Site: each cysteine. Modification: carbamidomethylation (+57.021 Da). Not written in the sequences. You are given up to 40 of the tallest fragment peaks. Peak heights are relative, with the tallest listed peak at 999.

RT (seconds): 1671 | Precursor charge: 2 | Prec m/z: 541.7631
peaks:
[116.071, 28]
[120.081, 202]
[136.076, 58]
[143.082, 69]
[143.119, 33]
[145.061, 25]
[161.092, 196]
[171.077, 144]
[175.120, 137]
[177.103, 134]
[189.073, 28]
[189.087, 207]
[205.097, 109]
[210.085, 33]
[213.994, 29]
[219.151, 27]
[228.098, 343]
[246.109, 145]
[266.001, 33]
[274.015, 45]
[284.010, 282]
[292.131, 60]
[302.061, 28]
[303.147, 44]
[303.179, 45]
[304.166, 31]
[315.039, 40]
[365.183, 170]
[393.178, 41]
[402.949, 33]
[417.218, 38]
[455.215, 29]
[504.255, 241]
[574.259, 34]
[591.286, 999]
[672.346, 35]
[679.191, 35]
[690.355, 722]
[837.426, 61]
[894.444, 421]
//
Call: TSGFVSSNQR (confident, 99%)
Modifications: none
Molecular formula: C44H71N15O17
Precursor mass error: -3.3 ppm
Share of listed intensity explained: 84%
From protein: Protein Smaug homolog 1 (SAMD4A, Q9UPU9)
Neutral mass: 1081.512 Da
Residues the ladder does not order: T1-S2
Peak labels: 591.29 y5, 690.36 y6, 894.44 y8, 228.10 b3-H2O, 504.26 y4, 189.09 b2, 120.08 imm(F), 161.09 a2, 365.18 a4, 246.11 b3, 171.08 b2-H2O, 175.12 y1, 177.10 GF-CO internal, 205.10 GF internal, 837.43 y7, 292.13 SGF internal, 303.18 y2, 393.18 b4, 417.22 y3, 672.35 y6-H2O, 574.26 y5-NH3, 304.17 GFV internal, 145.06 SG internal

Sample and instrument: Organism(s): Homo sapiens. Ions fragmented via HCD.